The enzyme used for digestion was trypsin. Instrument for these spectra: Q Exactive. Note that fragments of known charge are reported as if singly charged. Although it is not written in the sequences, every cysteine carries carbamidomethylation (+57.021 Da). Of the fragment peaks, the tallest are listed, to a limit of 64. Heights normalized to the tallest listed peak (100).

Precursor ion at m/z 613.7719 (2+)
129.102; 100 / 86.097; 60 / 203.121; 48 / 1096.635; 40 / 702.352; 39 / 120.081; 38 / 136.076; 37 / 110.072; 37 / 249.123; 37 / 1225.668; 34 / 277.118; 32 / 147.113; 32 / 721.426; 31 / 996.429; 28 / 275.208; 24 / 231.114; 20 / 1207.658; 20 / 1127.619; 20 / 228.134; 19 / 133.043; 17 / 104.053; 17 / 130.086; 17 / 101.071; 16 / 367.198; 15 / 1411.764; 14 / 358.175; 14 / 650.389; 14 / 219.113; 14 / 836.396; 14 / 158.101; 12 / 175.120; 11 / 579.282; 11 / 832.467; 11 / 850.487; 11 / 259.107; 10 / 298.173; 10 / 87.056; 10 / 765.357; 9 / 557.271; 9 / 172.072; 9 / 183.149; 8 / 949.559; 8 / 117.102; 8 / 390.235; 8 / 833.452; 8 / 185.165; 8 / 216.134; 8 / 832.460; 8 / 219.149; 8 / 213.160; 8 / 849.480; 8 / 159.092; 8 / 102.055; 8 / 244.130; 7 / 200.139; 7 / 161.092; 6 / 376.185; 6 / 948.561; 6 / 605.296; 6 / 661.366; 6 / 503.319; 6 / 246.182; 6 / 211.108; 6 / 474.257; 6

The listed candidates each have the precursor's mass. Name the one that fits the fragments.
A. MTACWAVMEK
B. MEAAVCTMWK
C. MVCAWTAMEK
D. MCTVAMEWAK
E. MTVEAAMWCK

Option: C; peptide: MVCAWTAMEK. Match counts for b and y ions: 1 for A, 1 for B, 6 for C, 1 for D and 1 for E.

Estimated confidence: 99%
Fragment annotation: 102.06: imm(E), 104.05: imm(M), 129.10: y1-H2O, 130.09: y1-NH3, 133.04: imm(C(cam)), 147.11: y1, 159.09: imm(W), 203.12: a2, 231.11: b2, 579.28: y5, 765.36: y6, 836.40: y7, 996.43: y8